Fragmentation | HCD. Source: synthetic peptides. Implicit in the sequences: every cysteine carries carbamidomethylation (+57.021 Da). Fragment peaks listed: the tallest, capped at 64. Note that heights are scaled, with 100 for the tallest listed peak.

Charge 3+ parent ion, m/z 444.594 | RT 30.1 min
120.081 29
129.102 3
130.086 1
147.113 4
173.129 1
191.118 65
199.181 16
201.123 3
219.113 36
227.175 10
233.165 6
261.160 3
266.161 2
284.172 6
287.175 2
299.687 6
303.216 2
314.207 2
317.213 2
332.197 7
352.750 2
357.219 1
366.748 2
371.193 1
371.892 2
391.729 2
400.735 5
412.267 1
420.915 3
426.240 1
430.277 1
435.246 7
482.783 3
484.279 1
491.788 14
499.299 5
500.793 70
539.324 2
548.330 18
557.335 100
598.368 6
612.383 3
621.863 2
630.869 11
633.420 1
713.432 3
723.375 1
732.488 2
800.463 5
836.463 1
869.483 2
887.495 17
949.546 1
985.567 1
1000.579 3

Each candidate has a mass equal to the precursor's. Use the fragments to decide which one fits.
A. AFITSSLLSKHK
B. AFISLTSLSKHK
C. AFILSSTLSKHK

It is C, AFILSSTLSKHK.

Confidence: 99%
Ion assignments: 120.081 [imm(F)], 129.102 [y(1)-H2O], 130.086 [y(1)-NH3], 147.113 [y(1)], 173.129 [internal-LS-CO], 191.118 [a(2)], 201.123 [internal-LS], 219.113 [b(2)], 233.165 [internal-FI-CO], 261.160 [internal-FI], 266.161 [y(2)-H2O], 284.172 [y(2)], 314.207 [internal-ILS], 332.197 [b(3)], 357.219 [y(6)++], 371.892 [y(10)+++], 391.729 [y(7)-H2O++], 400.735 [y(7)++], 412.267 [y(3)], 420.915 [y(11)+++], 435.246 [y(8)-H2O++], 491.788 [y(9)-H2O++], 499.299 [y(4)], 500.793 [y(9)++], 548.330 [y(10)-H2O++], 557.335 [y(10)++], 612.383 [y(5)], 621.863 [y(11)-H2O++], 630.869 [y(11)++], 713.432 [y(6)], 800.463 [y(7)], 869.483 [y(8)-H2O], 887.495 [y(8)], 1000.579 [y(9)]
Further peaks fit a co-eluting peptide: LLRHLVPAAALR, charge 3, m/z 443.95; its peaks: 227.175 [b(2)], 430.277 [y(4)], 598.368 [y(6)], 633.420 [b(5)], 732.488 [b(6)]